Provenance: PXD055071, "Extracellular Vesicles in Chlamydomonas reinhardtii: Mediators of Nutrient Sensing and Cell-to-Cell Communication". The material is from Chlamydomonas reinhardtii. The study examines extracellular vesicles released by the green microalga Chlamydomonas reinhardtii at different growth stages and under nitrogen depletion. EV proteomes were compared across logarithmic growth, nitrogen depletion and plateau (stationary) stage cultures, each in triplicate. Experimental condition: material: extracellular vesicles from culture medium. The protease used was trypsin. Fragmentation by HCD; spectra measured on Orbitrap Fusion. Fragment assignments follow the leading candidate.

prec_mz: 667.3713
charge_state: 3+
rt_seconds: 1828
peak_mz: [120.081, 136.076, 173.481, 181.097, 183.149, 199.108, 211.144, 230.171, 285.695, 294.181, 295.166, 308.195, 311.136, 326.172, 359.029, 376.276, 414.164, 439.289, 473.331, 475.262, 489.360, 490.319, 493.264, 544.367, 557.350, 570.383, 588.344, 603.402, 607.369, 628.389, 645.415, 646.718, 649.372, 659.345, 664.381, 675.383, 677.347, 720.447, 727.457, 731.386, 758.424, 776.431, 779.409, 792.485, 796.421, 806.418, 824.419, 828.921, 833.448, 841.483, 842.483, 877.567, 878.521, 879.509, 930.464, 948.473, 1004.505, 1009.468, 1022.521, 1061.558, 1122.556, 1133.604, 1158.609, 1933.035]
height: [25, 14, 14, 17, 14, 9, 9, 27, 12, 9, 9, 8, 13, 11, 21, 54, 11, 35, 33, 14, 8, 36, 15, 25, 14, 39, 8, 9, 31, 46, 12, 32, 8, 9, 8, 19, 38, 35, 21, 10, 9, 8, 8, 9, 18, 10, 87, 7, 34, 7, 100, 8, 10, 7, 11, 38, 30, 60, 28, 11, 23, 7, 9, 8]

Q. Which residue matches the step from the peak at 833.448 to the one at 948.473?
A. The gap amounts to 115.025; the matching residue is aspartate (D) at residue mass 115.027.

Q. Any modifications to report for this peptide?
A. Yes, the peptide has a TMT 6/10/11-plex tag on the N-terminus.

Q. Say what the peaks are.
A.
475.26	y5
588.34	y6 +L
675.38	y7 +S
776.43	y8 +T
833.45	y9 +G
948.47	y10 +D
1061.56	y11 +L
1158.61	y12 +P
557.35	b3 +[TMT6plex]-VDI
628.39	b4 +A
727.46	b5 +V
842.48	b6 +D
758.42	y8-H2O
930.46	y10-H2O
326.17	DPL internal
230.17	tag ion

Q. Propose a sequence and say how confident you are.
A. [TMT6plex]-VDIAVDPLDGTSLTAAGR - probable, 90%

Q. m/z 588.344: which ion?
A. The ion at m/z 588.344 is y6, corresponding to the last 6 residues (LTAAGR), charge 1+.

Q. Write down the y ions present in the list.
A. y5, y6, y7, y8, y9, y10, y11 and y12.